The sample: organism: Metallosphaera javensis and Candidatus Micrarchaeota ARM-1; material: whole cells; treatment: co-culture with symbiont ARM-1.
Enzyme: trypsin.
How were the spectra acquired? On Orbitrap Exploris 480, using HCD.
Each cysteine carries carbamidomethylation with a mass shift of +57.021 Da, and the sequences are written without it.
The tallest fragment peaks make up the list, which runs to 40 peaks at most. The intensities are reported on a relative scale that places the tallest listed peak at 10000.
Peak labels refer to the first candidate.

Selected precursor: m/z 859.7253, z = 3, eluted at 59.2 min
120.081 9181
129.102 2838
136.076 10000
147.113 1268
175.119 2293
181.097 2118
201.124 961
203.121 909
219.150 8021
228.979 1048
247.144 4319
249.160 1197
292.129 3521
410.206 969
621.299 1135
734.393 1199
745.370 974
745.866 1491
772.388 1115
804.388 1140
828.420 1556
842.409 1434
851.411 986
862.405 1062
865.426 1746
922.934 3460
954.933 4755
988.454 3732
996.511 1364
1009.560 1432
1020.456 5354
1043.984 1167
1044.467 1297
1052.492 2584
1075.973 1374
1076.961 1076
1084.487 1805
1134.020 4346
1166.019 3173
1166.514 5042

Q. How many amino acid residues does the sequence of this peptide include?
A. Length: 21 residues.

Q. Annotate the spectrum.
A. 136.08 is Y immonium | 120.08 is F immonium | 219.15 is a2 | 1020.46 is y17^2 | 1166.51 is y19^2 13C | 954.93 is y16^2 | 1134.02 is y19-64^2 | 247.14 is b2 | 988.45 is y17-64^2 | 292.13 is int YQ | 922.93 is y16-64^2 | 1166.02 is y19^2 | 175.12 is y1 | 1084.49 is y18^2 | 865.43 is y7 | 1075.97 is y18-17^2 | 734.39 is y6 | 804.39 is y13^2 | 621.30 is y5 | 772.39 is y13-64^2 | 410.21 is b3 | 201.12 is int LS | 203.12 is y3^2

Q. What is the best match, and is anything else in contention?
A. FVYQMGEDRPM(ox)ENVMLSEVMR [probable]

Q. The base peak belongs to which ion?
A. The peak at m/z 136.076 is the ion Y immonium, which here means the immonium ion of tyrosine.